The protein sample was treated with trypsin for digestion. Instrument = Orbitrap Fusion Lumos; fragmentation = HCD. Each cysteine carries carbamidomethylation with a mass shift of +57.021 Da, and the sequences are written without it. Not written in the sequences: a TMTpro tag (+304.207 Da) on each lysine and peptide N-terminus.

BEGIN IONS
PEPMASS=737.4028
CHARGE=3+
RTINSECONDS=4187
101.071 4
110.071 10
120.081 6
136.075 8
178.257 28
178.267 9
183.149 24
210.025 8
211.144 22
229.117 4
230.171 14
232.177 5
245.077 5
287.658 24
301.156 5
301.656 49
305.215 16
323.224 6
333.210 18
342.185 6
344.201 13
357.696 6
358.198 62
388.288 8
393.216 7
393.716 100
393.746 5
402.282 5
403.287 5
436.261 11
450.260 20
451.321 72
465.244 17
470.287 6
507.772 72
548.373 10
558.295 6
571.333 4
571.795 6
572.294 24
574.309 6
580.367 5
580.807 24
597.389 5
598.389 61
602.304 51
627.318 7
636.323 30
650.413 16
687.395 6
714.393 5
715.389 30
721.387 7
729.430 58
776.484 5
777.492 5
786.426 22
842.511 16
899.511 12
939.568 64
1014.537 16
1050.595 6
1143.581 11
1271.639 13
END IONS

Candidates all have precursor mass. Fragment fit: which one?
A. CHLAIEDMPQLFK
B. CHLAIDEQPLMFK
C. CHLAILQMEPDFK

B = CHLAIDEQPLMFK. Ion matches (b and y): 13 for A, 21 for B and 11 for C.

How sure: 0.99
Peaks accounted for:
- b4^2, 393.716
- b6^2, 507.772
- y1, 451.321
- y5, 939.568
- b3^2, 358.198
- y2, 598.389
- y3, 729.430
- b2, 602.304
- b2^2, 301.656
- b8^2, 636.323
- b3, 715.389
- int. PL-28, 183.149
- b7^2, 572.294
- b4, 786.426
- int. PL, 211.144
- b5^2, 450.260
- b1, 465.244
- y4, 842.511
- b6, 1014.537
- whole tag, 305.215
- b8, 1271.639
- b5, 899.511
- b7, 1143.581
- immonium H, 110.071
- b8-18^2, 627.318
- a3, 687.395
- y6-17, 1050.595
- immonium F, 120.081
- y5^2, 470.287
- a2, 574.309
- int. PLM, 342.185
- int. DE, 245.077
- immonium Q, 101.071
- int. ID, 229.117